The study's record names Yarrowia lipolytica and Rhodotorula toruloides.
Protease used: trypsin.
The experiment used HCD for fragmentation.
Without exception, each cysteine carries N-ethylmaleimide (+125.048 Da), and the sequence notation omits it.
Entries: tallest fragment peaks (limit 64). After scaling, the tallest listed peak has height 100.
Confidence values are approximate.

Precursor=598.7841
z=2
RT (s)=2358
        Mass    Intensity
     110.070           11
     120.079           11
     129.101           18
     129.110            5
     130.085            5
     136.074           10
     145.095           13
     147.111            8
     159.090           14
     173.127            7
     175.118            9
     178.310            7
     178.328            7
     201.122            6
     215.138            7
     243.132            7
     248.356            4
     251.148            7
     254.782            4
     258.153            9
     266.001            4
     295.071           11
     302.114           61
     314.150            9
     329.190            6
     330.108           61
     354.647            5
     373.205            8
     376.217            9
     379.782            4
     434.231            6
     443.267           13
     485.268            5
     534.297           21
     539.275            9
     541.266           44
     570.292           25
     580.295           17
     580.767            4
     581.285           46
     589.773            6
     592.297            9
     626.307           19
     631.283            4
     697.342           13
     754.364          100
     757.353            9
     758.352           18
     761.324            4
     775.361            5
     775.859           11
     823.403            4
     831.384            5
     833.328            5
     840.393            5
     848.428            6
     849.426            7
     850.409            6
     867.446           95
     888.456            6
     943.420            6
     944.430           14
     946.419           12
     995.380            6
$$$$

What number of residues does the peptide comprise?
11 residues.

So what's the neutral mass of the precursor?
The expression (m/z − 1.00728) × 2 evaluates to 1195.554 Da.

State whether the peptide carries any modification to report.
The answer is no.

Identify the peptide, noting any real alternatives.
TCLGASYGTAK 99%

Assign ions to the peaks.
  754.364 y8
  867.446 y9
  330.108 b2
  302.114 a2
  626.307 y6
  129.101 y1-H2O
  697.342 y7
  136.074 Imm-Y
  539.275 y5
  376.217 y4
  147.111 y1
  589.773 precursor-H2O(2+)
  201.122 y2-NH3
  434.231 y9(2+)
  130.085 y1-NH3